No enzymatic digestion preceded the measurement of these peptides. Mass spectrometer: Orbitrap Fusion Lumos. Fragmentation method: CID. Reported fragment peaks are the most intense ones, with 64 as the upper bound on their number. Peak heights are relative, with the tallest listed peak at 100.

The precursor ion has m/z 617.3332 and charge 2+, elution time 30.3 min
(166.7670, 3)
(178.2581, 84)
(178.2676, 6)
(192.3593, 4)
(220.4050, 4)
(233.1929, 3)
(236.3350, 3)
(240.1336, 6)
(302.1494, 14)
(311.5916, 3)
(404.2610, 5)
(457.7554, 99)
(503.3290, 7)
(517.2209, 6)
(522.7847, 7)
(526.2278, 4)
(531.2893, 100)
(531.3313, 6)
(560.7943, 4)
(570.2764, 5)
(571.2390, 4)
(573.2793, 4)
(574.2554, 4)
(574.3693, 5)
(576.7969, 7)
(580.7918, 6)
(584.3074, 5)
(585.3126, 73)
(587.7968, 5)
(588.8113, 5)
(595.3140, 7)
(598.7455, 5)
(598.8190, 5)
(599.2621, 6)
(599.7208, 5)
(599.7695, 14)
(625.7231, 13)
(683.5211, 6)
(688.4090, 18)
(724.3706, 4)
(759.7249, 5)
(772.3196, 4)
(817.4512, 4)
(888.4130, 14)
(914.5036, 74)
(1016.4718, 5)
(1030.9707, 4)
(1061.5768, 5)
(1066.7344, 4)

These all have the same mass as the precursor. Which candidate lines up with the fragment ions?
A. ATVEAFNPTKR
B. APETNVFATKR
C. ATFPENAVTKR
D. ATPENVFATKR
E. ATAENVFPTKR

Option: C; peptide: ATFPENAVTKR.

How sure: 99%
Matched peaks: y9²⁺ 531.2893, y8²⁺ 457.7554, y8 914.5036, y6 688.4090, b3-H2O 302.1494, y4 503.3290, y9 1061.5768, y3 404.2610, y5 574.3693, y7 817.4512